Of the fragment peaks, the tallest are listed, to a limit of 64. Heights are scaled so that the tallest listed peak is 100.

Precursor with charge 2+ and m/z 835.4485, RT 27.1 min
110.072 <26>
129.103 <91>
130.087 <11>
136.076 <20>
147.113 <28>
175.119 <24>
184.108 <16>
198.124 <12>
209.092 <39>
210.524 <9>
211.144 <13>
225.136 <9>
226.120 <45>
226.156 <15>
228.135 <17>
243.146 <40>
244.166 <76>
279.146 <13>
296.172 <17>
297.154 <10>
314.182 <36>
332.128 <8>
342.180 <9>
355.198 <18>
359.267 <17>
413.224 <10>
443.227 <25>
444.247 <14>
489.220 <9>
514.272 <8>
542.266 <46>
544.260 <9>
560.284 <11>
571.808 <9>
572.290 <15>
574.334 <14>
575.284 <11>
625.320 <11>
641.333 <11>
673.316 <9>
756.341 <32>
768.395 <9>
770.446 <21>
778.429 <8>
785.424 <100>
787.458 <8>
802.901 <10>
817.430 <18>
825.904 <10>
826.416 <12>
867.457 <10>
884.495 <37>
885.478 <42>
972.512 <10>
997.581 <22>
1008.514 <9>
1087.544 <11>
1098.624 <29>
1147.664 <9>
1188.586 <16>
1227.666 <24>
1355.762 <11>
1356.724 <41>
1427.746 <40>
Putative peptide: NKAEETIVPLMAEPK
Posterior probability: 99%
Elemental formula: C73H124N18O24S; Theoretical neutral mass: 1668.8757 Da; Mass error: +4.1 ppm; Bonds covered: 12 of 14; Protein match: Centrosome-associated protein 350 (CEP350, Q5VT06); Protein positions: 2889-2903; Precursor neutral mass: 1668.882 Da
Fragment ions:
* 785.424 = y7
* 129.103 = y1-H2O
* 244.166 = y2
* 542.266 = internal PLMAE
* 226.120 = b2-NH3
* 885.478 = b8
* 1356.724 = y12
* 1427.746 = y13
* 243.146 = b2
* 884.495 = y8
* 314.182 = b3
* 1098.624 = y10
* 147.113 = y1
* 443.227 = b4
* 1227.666 = y11
* 997.581 = y9
* 355.198 = y3-H2O
* 296.172 = b3-H2O
* 226.156 = y2-H2O
* 444.247 = y4
* 211.144 = internal PL
* 130.087 = y1-NH3
* 575.284 = y5
* 413.224 = internal PLMA
* 297.154 = b3-NH3
* 867.457 = b8-H2O
* 225.136 = b2-H2O
* 673.316 = b6
* 768.395 = b7-H2O
* 332.128 = internal MAE
* 778.429 = y14^2+

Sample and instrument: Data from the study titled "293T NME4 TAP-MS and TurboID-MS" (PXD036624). The sample was obtained from Homo sapiens. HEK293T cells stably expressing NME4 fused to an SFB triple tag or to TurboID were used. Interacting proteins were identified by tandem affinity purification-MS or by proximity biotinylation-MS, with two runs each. Recorded for this sample: strain: HEK293T; material: cells; treatment: bait: NME4. Protease: trypsin. Acquired on Q Exactive HF with HCD.